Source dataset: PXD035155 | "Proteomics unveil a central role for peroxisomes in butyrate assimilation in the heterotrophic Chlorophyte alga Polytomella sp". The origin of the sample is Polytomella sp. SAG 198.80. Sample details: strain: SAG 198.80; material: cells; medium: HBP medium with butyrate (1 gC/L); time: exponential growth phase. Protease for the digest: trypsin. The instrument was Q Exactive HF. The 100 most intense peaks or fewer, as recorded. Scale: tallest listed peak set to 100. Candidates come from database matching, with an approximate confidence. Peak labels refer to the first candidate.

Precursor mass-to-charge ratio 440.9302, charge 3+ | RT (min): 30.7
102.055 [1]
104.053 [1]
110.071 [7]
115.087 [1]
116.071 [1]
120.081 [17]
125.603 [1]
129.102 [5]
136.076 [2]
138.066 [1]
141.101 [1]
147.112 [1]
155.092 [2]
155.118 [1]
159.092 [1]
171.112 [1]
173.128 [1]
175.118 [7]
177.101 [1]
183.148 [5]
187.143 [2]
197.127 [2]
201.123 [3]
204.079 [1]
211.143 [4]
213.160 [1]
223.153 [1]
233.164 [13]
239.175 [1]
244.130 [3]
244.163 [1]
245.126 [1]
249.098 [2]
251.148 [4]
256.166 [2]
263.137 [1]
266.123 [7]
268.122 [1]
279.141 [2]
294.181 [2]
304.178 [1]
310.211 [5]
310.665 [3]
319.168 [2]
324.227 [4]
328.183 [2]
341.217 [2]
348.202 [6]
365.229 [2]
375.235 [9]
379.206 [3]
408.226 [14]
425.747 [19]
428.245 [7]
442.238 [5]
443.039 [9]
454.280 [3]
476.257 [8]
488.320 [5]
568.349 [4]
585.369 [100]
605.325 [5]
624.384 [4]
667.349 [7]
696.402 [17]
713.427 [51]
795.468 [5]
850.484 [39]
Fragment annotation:
| m/z | ion |
|---|---|
| 175.118 | y1 |
| 375.235 | y3 |
| 488.320 | y4 |
| 585.369 | y5 |
| 713.427 | y6 |
| 850.484 | y7 |
| 425.747 | y7++ |
| 245.126 | y2-NH3 |
| 568.349 | y5-NH3 |
| 696.402 | y6-NH3 |
| 233.164 | a2 |
| 173.128 | LS-CO internal |
| 183.148 | PL-CO internal |
| 201.123 | LS internal |
| 211.143 | PL internal |
| 223.153 | LH-CO internal |
| 251.148 | LH internal |
| 266.123 | HQ internal |
| 324.227 | PLL internal |
| 348.202 | PLH internal |
| 379.206 | LHQ internal |
| 476.257 | PLHQ internal |
| 110.071 | immonium H |
| 120.081 | immonium F |
Sequences that fit:
  LFPLHQPLLSR [98%]
PTMs: none
Calculated monoisotopic mass: 1319.7714 Da
Explained intensity: 75%
Backbone bonds with an ion: 6 of 10
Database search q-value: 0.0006
Source protein: Ribosomal RNA-processing protein 12-like conserved domain-containing protein (PPAR00522_LOCUS19090, A0A7S0VI80)
Protein positions: 134-144
Precursor neutral mass: 1319.769 Da